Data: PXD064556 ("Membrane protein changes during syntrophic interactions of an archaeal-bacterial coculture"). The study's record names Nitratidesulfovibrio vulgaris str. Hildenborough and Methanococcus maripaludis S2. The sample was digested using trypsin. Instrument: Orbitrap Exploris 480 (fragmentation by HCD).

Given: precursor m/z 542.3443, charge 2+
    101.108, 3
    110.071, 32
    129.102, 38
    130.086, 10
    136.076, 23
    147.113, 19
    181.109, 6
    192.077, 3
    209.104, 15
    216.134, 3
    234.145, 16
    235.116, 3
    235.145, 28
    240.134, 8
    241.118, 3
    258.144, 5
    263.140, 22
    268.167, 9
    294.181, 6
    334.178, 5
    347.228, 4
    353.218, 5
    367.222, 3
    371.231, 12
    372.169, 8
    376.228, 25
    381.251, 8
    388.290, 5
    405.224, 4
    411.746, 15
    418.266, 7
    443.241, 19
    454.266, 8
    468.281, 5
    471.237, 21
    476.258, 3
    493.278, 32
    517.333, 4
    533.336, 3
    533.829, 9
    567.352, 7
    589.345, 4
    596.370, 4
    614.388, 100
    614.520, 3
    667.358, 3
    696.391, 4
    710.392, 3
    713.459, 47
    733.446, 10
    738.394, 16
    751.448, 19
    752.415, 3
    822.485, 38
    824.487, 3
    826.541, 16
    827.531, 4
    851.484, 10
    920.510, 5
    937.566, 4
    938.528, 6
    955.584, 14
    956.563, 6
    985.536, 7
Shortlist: {"KEIPIDKLK": 0.99}
Calculated mass: 1082.6699 Da
Error: +3.8 ppm
Matched intensity: 29%
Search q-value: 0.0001
Species: Methanococcus maripaludis
Precursor neutral mass: 1082.674 Da
Peak annotations: 101.108 a1, 129.102 y1-H2O, 130.086 y1-NH3, 147.113 y1, 240.134 b2-H2O, 241.118 b2-NH3, 258.144 b2, 353.218 b3-H2O, 371.231 b3, 388.290 y3, 454.266 PIDK internal, 468.281 b4, 533.336 p-H2O 2+, 533.829 p-NH3 2+, 567.352 PIDKL internal, 696.391 b6, 713.459 y6, 824.487 b7, 826.541 y7, 937.566 b8, 955.584 y8
Probably co-isolated: VYAHPVALSK, 2+, precursor 542.81. Ions: 234.145 y2, 263.140 b2, 334.178 b3, 347.228 y3, 418.266 y4, 471.237 b4, 517.333 y5, 614.388 y6, 667.358 b6, 738.394 b7, 751.448 y7, 822.485 y8